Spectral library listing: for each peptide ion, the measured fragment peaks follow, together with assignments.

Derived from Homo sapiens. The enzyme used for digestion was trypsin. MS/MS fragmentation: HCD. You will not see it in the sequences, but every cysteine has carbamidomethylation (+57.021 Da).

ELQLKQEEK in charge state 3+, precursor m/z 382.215
1. 129.067 <126>
2. 129.103 <685> (y1-H2O)
3. 130.087 <184> (y1-NH3)
4. 140.072 <159>
5. 141.067 <34>
6. 147.114 <263> (y1)
7. 185.094 <150>
8. 197.130 <999>
9. 213.089 <102>
10. 215.140 <98> (a2)
11. 225.126 <264> (b2-H2O)
12. 234.147 <40>
13. 240.136 <76>
14. 242.152 <87> (int LQ)
15. 258.147 <166> (y2-H2O)
16. 276.158 <187> (y2)
17. 305.846 <330>
18. 305.993 <35>
19. 322.667 <169> (y5-NH3++)
20. 331.182 <245> (y5++)
21. 353.184 <249> (b3-H2O)
22. 379.211 <47> (y6-NH3++)
23. 387.192 <126> (y3-H2O)
24. 387.725 <265> (y6++)
25. 405.200 <81> (y3)
26. 434.236 <119>
27. 434.729 <260>
28. 442.750 <293> (y7-H2O++)
29. 443.243 <691> (y7-NH3++)
30. 451.753 <35> (y7++)
31. 458.265 <290>
32. 464.253 <40>
33. 481.279 <36>
34. 508.299 <76> (y8++)
35. 515.250 <116> (y4-H2O)
36. 516.235 <236> (y4-NH3)
37. 533.261 <256> (y4)
38. 661.354 <143> (y5)
39. 703.438 <80>
40. 818.462 <80>
Estimated probability: 99%

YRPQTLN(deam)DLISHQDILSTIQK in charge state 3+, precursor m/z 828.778
1. 257.162 <377> (y2-H2O)
2. 258.145 <580> (y2-NH3)
3. 275.172 <349> (y2)
4. 303.146 <313> (b2-NH3)
5. 320.172 <328> (b2)
6. 388.257 <176> (y3)
7. 443.171 <173>
8. 576.337 <312> (y5)
9. 591.830 <348> (y10++)
10. 635.349 <255> (y11++)
11. 689.424 <291> (y6)
12. 720.872 <205>
13. 748.429 <242> (y13++)
14. 759.420 <298> (b6)
15. 784.398 <371> (b13++)
16. 802.503 <173> (y7)
17. 805.936 <194> (y14++)
18. 822.777 <206> (precursor-H2O+++)
19. 823.102 <539> (precursor-NH3+++)
20. 841.913 <888> (b14++)
21. 874.444 <562> (b7)
22. 898.454 <537> (b15++)
23. 917.534 <423> (y8)
24. 954.996 <478> (b16++)
25. 989.477 <999> (b8)
26. 990.015 <241>
27. 998.514 <226> (b17++)
28. 1031.032 <334>
29. 1040.032 <415> (b18-H2O++)
30. 1045.591 <400> (y9)
31. 1083.573 <228>
32. 1096.572 <210> (b19-H2O++)
33. 1102.558 <496> (b9)
34. 1103.544 <244>
35. 1170.109 <260>
36. 1187.636 <210>
37. 1215.635 <431> (b10)
38. 1269.679 <235> (y11)
39. 1284.664 <253> (b11-H2O)
40. 1302.674 <426> (b11)
Estimated probability: 98%